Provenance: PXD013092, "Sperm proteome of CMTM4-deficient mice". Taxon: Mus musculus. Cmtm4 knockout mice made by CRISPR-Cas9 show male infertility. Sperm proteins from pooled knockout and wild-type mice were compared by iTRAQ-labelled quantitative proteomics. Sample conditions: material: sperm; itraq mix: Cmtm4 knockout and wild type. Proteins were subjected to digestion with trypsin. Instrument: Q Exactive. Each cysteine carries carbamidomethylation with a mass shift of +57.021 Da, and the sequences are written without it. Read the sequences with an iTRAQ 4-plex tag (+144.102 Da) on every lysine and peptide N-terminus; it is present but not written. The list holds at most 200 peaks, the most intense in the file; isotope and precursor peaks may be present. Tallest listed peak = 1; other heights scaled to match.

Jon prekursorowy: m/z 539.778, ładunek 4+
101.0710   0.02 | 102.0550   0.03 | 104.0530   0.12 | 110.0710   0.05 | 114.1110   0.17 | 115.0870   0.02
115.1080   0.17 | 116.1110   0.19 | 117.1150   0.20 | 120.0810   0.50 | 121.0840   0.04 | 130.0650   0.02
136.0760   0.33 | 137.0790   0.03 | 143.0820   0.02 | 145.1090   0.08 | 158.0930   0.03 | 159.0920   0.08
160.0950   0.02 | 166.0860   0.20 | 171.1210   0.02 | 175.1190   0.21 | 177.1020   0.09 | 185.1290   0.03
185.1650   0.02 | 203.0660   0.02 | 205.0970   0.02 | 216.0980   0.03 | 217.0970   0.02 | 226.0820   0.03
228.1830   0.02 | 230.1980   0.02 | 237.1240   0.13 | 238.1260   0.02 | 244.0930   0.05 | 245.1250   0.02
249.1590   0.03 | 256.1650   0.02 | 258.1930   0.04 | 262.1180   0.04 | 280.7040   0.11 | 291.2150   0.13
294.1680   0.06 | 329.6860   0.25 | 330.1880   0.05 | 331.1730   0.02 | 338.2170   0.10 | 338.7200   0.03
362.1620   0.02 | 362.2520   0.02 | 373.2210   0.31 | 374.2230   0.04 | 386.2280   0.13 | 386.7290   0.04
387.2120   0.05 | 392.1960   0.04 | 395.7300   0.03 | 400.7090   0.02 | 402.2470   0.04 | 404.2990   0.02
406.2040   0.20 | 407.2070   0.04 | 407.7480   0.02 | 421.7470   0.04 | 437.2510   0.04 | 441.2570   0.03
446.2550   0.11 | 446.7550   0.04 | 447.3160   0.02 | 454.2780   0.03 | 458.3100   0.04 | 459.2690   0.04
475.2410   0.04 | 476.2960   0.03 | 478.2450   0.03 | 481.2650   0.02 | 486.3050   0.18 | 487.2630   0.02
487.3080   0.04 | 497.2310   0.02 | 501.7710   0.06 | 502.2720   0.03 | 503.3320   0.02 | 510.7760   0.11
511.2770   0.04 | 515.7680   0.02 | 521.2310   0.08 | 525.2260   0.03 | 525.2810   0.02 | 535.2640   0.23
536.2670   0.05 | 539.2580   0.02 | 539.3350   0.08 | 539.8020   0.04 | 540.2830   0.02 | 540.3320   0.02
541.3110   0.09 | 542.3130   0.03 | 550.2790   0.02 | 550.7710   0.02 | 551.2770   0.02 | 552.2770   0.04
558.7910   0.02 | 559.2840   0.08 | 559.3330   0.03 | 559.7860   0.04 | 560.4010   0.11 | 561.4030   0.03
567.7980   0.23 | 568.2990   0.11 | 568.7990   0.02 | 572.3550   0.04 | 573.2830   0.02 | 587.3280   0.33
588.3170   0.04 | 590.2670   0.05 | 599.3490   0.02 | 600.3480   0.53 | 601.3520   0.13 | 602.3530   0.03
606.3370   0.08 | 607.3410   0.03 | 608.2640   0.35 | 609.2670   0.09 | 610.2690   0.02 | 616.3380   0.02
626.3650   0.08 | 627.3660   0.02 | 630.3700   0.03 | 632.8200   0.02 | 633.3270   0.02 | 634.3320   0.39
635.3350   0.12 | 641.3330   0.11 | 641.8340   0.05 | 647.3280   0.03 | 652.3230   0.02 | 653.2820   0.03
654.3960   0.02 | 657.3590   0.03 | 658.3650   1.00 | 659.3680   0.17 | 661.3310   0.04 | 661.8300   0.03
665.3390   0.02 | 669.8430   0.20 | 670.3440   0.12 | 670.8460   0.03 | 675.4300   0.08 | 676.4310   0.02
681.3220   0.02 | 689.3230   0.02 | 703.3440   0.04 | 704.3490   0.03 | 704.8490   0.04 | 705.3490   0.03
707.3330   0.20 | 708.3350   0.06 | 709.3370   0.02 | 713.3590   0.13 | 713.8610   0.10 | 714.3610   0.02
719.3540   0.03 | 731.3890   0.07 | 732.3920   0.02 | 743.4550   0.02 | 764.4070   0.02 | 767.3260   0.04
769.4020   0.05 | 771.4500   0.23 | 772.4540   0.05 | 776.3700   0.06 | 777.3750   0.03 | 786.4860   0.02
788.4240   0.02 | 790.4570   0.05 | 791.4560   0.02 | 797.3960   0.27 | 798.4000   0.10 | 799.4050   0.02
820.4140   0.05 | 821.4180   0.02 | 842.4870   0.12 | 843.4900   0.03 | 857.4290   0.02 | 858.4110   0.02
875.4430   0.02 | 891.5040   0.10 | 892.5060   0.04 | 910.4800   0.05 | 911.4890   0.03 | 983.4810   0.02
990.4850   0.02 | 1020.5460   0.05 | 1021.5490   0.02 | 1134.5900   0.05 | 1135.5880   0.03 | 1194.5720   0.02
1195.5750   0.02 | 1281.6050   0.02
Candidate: IDINMSGFNETDDLKR
Chance of being right: 99%
PTMs: only the fixed ones
Chemical formula: C86[13C]6H150N24[15N]2O31S
Bond coverage: 15 of 15
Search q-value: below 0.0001
Protein match: Plastin-3 (Pls3, Q99K51)
Location: 321-336
Precursor neutral mass: 2155.083 Da
Order not fixed by the main ion series: none
Fragment annotation: E immonium = 102.0550, M immonium = 104.0530, tag reporter = 114.1110, tag reporter = 115.1080, tag reporter = 116.1110, tag reporter = 117.1150, F immonium = 120.0810, F immonium isotope = 121.0840, tag ion = 145.1090, y(1)-NH3 = 158.0930, y(1) = 175.1190, a(1) = 230.1980, b(1) = 258.1930, y(3)++ = 280.7040, y(4)++ = 338.2170, y(4)++ isotope = 338.7200, b(2) = 373.2210, b(2) isotope = 374.2230, y(5)++ = 395.7300, y(6)-H2O++ = 437.2510, y(6)++ = 446.2550, y(6)++ isotope = 446.7550, y(2) = 447.3160, a(3) = 458.3100, b(3) = 486.3050, b(3) isotope = 487.3080, y(7)-H2O++ = 501.7710, y(7)-H2O++ isotope = 502.2720, y(7)++ = 510.7760, y(7)++ isotope = 511.2770, y(8)-H2O++ = 558.7910, y(8)-NH3++ = 559.2840, y(8)-NH3++ isotope = 559.7860, y(3) = 560.4010, y(3) isotope = 561.4030, y(8)++ = 567.7980, y(8)++ isotope = 568.2990, y(8)++ 2nd isotope = 568.7990, a(4) = 572.3550, b(4) = 600.3480, b(4) isotope = 601.3520, b(4) 2nd isotope = 602.3530, y(9)-NH3++ = 632.8200, y(9)-NH3++ isotope = 633.3270, y(9)++ = 641.3330, y(9)++ isotope = 641.8340, y(10)-NH3++ = 661.3310, y(10)-NH3++ isotope = 661.8300, y(10)++ = 669.8430, y(10)++ isotope = 670.3440, y(10)++ 2nd isotope = 670.8460, y(4) = 675.4300, y(4) isotope = 676.4310, y(11)-NH3++ = 704.8490, y(11)-NH3++ isotope = 705.3490, y(11)++ = 713.3590, y(11)++ isotope = 713.8610, y(11)++ 2nd isotope = 714.3610, b(5) = 731.3890, b(5) isotope = 732.3920, y(5) = 790.4570, y(5) isotope = 791.4560, b(7)-H2O = 857.4290, b(7)-NH3 = 858.4110, b(7) = 875.4430, y(6) = 891.5040, y(6) isotope = 892.5060, y(7) = 1020.5460, y(7) isotope = 1021.5490, y(8) = 1134.5900, y(8) isotope = 1135.5880